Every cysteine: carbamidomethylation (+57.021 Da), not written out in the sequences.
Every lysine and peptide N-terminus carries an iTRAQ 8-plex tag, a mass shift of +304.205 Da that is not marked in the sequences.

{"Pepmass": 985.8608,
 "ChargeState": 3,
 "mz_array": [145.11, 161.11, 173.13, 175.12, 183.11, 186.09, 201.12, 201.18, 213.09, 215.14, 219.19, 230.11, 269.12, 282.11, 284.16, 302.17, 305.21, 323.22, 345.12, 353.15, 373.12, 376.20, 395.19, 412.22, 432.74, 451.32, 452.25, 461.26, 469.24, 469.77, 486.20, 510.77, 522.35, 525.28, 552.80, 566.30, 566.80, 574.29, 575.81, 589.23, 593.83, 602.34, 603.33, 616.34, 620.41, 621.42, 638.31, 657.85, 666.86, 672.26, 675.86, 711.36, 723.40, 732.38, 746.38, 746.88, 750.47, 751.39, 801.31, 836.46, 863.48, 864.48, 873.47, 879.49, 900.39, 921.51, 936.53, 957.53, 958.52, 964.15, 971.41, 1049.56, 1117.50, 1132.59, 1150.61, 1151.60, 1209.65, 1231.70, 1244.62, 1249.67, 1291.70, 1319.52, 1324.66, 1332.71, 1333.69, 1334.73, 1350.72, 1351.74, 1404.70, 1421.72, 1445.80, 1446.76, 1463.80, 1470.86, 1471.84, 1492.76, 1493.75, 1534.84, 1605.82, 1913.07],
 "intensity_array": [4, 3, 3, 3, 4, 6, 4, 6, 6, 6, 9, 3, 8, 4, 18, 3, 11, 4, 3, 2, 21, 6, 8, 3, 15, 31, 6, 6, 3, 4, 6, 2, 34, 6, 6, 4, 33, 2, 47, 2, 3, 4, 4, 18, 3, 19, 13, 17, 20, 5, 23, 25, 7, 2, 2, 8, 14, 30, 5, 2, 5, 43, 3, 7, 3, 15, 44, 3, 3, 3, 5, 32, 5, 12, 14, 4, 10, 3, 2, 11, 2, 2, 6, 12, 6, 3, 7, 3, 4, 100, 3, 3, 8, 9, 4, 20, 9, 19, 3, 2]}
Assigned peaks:
451.32	y1
522.35	y2
621.42	y3
750.47	y4
936.53	y6
1209.65	y8
1324.66	y9
1421.72	y10
711.36	y10 2+
1492.76	y11
746.88	y11 2+
1605.82	y12
452.25	b1
638.31	b3
751.39	b4
864.48	b5
921.51	b6
1049.56	b7
1150.61	b8
1249.67	b9
1350.72	b10
1463.80	b11
1534.84	b12
1404.70	y10-NH3
1132.59	b8-H2O
1332.71	b10-H2O
1333.69	b10-NH3
1445.80	b11-H2O
1446.76	b11-NH3
723.40	a4
173.13	internal TV-CO
183.11	internal TV-H2O
186.09	internal GQ
201.12	internal TV
213.09	internal PD
215.14	internal TL
230.11	internal QT
284.16	internal TVT-H2O
302.17	internal TVT
373.12	internal PDC
486.20	internal PDCI
305.21	tag ion
Peptide matches:
1) M[+15.9949]GELLGQTVTLAPDCIGEEVAK | high, 99%
Modifications: oxidation on M1; Monoisotopic mass: 2954.5554 Da; Explained intensity: 63%; Bond coverage: 18 of 21; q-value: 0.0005; Protein match: Phosphoglycerate kinase (PGK1, Q9M7P7); Protein positions: 123-144; Organism: Phaeodactylum tricornutum; Measured neutral mass: 2954.561 Da; Residues whose order the peaks leave open: G2-E3, C15-I16, G17-E18

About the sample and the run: Organism: Phaeodactylum tricornutum. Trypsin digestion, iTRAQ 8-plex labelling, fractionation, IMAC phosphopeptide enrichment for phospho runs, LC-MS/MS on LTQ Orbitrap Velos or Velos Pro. The protease used was trypsin. Instrument for these spectra: LTQ Orbitrap Velos.